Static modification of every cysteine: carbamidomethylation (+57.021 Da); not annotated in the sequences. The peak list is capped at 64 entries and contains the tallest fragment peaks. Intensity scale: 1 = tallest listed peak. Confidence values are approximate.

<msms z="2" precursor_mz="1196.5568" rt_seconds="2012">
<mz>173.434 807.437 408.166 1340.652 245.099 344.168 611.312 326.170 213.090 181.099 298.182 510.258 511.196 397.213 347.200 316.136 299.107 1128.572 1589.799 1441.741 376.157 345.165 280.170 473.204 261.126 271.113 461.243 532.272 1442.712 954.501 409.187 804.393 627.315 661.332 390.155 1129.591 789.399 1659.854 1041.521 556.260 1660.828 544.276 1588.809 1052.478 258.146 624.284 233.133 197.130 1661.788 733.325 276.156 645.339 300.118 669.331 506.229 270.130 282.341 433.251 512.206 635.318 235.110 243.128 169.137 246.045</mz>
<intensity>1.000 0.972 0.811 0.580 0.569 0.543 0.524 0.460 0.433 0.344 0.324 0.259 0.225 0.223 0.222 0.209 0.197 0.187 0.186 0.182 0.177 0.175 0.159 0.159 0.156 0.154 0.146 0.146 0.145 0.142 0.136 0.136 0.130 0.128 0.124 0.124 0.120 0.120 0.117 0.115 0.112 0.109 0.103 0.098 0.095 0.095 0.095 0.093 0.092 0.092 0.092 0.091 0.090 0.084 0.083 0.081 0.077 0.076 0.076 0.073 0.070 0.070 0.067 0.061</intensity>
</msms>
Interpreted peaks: 276.156 y2 | 347.200 y3 | 510.258 y4 | 611.312 y5 | 807.437 y7 | 954.501 y8 | 1041.521 y9 | 1128.572 y10 | 1340.652 y12 | 245.099 b2 | 408.166 b3 | 733.325 b6 | 1052.478 b9 | 258.146 y2-H2O | 789.399 y7-H2O | 556.260 y10-NH3²⁺ | 181.099 b2-CH4SO | 390.155 b3-H2O | 669.331 b6-CH4SO | 280.170 int. PVT-H2O | 298.182 int. PVT | 376.157 int. YPD | 397.213 int. PDIA | 433.251 int. IAFT | 461.243 int. PVTY | 473.204 int. PYPD
Candidate sequences: {"M(ox)PYPDIAFTPDSSFPVTYAEK": "99%"}
Mods: oxidation on M1
Monoisotopic mass: 2391.0981 Da
Mass error: +0.4 ppm
Share of listed intensity explained: 51%
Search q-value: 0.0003
Measured neutral mass: 2391.099 Da
Stretches of unproven order: M1-P2, P4-I6, A7-T9, P10-D11, P15-V16, E20-K21

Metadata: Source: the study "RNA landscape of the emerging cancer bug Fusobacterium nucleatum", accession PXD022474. Taxonomy: Fusobacterium nucleatum subsp. nucleatum ATCC 23726. Proteins alkylated, acetone precipitated and trypsin digested; peptides desalted and analysed by nano LC-MS/MS on an Orbitrap Fusion with PicoView ion source. Sample conditions: strain: ATCC 23726. The protease here was trypsin. Fragmentation by HCD; spectra measured on Orbitrap Fusion.